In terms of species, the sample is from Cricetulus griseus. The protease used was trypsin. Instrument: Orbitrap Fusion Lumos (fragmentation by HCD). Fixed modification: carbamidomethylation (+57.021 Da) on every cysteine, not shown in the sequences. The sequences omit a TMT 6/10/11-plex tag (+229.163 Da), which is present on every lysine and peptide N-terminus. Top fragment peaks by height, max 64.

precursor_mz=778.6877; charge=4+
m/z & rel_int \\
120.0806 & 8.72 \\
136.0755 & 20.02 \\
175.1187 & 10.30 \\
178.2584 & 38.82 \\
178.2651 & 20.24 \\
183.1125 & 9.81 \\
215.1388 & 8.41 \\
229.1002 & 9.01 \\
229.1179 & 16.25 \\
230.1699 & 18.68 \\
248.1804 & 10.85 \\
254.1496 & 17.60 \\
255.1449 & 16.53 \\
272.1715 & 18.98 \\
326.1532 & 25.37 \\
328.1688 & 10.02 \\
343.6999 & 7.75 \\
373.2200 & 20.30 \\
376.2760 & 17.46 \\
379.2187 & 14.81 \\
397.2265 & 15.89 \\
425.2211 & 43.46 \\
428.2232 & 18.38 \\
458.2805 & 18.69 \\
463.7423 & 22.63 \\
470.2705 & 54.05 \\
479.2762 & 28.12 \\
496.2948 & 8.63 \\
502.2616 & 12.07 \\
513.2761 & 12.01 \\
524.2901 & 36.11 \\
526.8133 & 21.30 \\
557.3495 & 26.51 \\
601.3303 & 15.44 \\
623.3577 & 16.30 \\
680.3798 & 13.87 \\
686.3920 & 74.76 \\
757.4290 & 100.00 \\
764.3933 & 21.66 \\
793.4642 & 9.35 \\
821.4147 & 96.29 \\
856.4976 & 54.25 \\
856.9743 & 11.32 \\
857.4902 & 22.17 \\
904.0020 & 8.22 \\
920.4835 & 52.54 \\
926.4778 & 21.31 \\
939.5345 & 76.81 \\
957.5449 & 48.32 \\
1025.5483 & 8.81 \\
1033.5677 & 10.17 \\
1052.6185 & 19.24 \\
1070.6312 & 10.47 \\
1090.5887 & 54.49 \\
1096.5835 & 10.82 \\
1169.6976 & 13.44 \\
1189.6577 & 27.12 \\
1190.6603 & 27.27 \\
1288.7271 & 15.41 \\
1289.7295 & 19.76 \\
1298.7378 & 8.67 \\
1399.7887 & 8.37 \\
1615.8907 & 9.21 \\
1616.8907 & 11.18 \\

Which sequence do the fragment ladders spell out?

Given a precursor m/z of 778.6877 and a charge of 4+, the neutral mass equals 3110.722 Da.

y-ion series, C-terminus onward, starting at 19.018 (water plus a proton):
y1 175.1187: +156.1009 = R
y2 272.1715: +97.0528 = P
y3 373.2200: +101.0485 = T
y4 502.2616: +129.0416 = E
y5 601.3303: +99.0687 = V
y6 764.3933: +163.0630 = Y
y7 821.4147: +57.0214 = G
y8 920.4835: +99.0688 = V
y9 1033.5677: +113.0842 = L/I
y10 1090.5887: +57.0210 = G
y11 1189.6577: +99.0690 = V
y12 1288.7271: +99.0694 = V
y(n) 1615.8907: +327.1636 = a gap of unknown composition
Spacing between the final y ion and MH+: 1495.84 = a gap of unknown composition

b ladder, starting at 1.007 for a proton, read from the N-terminus:
b2 458.2805: +457.2732 = possibly D + L/I, or E + V, or M + P, after taking off the terminal +229.16
b3 557.3495: +99.0690 = V
b4 686.3920: +129.0425 = E
b5 757.4290: +71.0370 = A
b6 856.4976: +99.0686 = V
b7 957.5449: +101.0473 = T
b8 1070.6312: +113.0863 = L/I
b9 1169.6976: +99.0664 = V
b10 1298.7378: +129.0402 = E
b11 1399.7887: +101.0509 = T

Between the cleavages of b 1399.7887 and y 1615.8907, by the precursor mass: 97.06 = P

From these steps alone: <gap 457.2732>VEAVTLVETP<gap 327.1636>VVGLVGYVETPR. L stands for leucine or isoleucine, which have the same mass.

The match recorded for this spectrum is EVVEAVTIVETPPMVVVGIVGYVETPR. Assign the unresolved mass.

457.2732 = [+229.1629]-EV (calculated 457.274)
327.1636 = PMV (calculated 327.162)
Peptide mass: 3110.714 Da (calculated).

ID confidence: 0.99
Peaks accounted for:
- 757.4290: b5
- 821.4147: y7
- 939.5345: b7-H2O
- 686.3920: b4
- 1090.5887: y10
- 856.4976: b6
- 920.4835: y8
- 957.5449: b7
- 425.2211: PPMV internal
- 524.2901: PPMVV internal
- 1190.6603: y11 M+1
- 1189.6577: y11
- 557.3495: b3
- 326.1532: PPM internal
- 764.3933: y6
- 373.2200: y3
- 136.0755: imm Y
- 1289.7295: y12 M+1
- 1052.6185: b8-H2O
- 272.1715: y2
- 458.2805: b2
- 230.1699: tag ion
- 255.1449: y2-NH3
- 623.3577: PPMVVV internal
- 229.1179: VE internal
- 601.3303: y5
- 1288.7271: y12
- 1169.6976: b9
- 502.2616: y4
- 856.9743: y16^2
- 1616.8907: y15 M+1
- 1070.6312: b8
- 175.1187: y1
- 1033.5677: y9
- 328.1688: PMV internal
- 1615.8907: y15
- 229.1002: PM internal
- 1298.7378: b10
- 215.1388: TI internal
- 1399.7887: b11